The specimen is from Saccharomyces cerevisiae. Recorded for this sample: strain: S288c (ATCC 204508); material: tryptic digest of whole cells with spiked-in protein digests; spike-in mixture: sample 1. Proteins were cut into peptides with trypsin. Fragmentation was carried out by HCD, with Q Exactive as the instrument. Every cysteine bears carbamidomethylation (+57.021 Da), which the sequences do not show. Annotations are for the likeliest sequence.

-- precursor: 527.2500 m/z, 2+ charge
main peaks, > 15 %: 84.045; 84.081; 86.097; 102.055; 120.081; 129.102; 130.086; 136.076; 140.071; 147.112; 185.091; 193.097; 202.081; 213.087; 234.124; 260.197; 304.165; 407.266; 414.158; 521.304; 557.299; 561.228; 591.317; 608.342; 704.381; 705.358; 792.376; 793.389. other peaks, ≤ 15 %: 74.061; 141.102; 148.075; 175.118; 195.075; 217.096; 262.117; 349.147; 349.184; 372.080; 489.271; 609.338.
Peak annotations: 175.118 [y1 +R], 489.271 [y4 +SNI], 705.358 [y6 +SE], 792.376 [y7 +S], 262.117 [b2 +NF], 349.147 [b3 +S], 234.124 [a2], 84.045 [imm. E-H2O], 86.097 [imm. L/I], 102.055 [imm. E], 120.081 [imm. F]
Interpretation: NFSSESNIR (probable, 95%)
Modified residues: none
Molecular formula: C43H68N14O17
Monoisotopic mass: 1052.4887 Da
Precursor mass error: -3.1 ppm
Intensity explained: 24%
Backbone bonds with an ion: 4 of 8
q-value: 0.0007
Organism: Saccharomyces cerevisiae
Observed mass: 1052.485 Da